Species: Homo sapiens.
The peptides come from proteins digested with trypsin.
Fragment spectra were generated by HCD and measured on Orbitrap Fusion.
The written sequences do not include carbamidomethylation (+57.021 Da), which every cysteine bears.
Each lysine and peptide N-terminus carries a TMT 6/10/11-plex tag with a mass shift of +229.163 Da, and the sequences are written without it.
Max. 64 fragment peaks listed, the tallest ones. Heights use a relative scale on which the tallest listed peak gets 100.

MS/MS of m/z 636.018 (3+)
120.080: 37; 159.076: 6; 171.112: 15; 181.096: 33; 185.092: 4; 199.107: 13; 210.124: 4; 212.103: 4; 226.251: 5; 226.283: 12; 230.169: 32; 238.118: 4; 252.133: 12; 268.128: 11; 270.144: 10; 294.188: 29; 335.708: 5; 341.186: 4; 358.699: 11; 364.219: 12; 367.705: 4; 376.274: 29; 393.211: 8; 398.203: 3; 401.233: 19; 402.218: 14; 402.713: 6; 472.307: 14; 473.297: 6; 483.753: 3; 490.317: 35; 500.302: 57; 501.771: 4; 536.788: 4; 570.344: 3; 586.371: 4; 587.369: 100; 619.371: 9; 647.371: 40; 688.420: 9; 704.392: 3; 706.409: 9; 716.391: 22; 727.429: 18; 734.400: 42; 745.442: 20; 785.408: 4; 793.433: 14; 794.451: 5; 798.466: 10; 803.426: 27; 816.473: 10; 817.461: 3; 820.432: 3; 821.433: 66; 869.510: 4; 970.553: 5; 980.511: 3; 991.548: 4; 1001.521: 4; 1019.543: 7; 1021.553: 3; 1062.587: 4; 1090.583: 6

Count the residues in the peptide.
15 residues.

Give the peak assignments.
y3+ (587.37); b6+ (821.43); b3+ (500.30); b5+ (734.40); b4+ (647.37); F immonium (120.08); y2+ (490.32); internal PT-H2O (181.10); intact tag (230.17); y3++ (294.19); y1+ (376.27); b6-H2O+ (803.43); b5-H2O+ (716.39); y5+ (745.44); b2+ (401.23); y5-H2O+ (727.43); internal PT-CO (171.11); a3+ (472.31); a6+ (793.43); internal PT (199.11); internal PTA-H2O (252.13); y5-H2O++ (364.22); y6+ (816.47); internal PTA (270.14); y6-H2O+ (798.47); a4+ (619.37); y4+ (688.42); a5+ (706.41); b8+ (1019.54); b9+ (1090.58); internal GT (159.08); y2-NH3+ (473.30); y4-H2O++ (335.71); y8-H2O+ (970.55); b8-H2O+ (1001.52); internal PN (212.10); y7-H2O+ (869.51); internal SP (185.09); y3-NH3+ (570.34); internal PTAAG (398.20)

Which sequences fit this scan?
GNVFSSPTAAGTPNK
Estimated confidence: 99%

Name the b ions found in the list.
b2, b3, b4, b5, b6, b8 and b9.

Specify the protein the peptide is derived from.
Caldesmon (CALD1, Q05682), residues 719 to 733.